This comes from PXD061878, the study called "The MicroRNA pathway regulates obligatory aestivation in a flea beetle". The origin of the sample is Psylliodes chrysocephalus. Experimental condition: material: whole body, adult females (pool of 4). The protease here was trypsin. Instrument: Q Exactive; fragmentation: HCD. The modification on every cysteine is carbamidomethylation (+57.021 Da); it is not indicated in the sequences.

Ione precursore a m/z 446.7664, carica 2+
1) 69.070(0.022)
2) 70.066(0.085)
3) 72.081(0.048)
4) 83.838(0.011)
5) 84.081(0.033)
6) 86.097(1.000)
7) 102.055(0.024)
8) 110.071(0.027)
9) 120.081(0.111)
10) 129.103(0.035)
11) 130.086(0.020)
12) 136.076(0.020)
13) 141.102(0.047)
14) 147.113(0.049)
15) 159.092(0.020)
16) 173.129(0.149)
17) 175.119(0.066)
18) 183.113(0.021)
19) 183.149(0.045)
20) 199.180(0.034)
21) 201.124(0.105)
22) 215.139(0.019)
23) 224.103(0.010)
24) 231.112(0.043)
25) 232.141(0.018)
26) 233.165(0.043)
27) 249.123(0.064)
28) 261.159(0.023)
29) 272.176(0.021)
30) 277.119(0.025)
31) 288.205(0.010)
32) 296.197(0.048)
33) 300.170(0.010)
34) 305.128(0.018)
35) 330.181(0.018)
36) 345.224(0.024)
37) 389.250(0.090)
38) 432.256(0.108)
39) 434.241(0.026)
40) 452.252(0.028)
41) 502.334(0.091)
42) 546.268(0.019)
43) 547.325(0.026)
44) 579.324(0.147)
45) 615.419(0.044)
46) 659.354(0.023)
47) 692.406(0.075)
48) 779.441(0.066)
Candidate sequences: {"ISLFSLGR": 0.99}
Modified residues: none; Elemental formula: C41H69N11O11; Calculated monoisotopic mass: 891.5178 Da; From protein: Calponin-homology (CH) domain-containing protein (PSYICH_LOCUS6428, A0A9P0CT23); Species: Psylliodes chrysocephalus; Cleavage: one end was not made by the enzyme
What each peak is:
175.119	y1
232.141	y2
345.224	y3
432.256	y4
579.324	y5
692.406	y6
779.441	y7
201.124	b2
183.113	b2-H2O
296.197	b3-H2O
173.129	a2
233.165	int(LF-CO)
261.159	int(LF)
86.097	immonium L/I
120.081	immonium F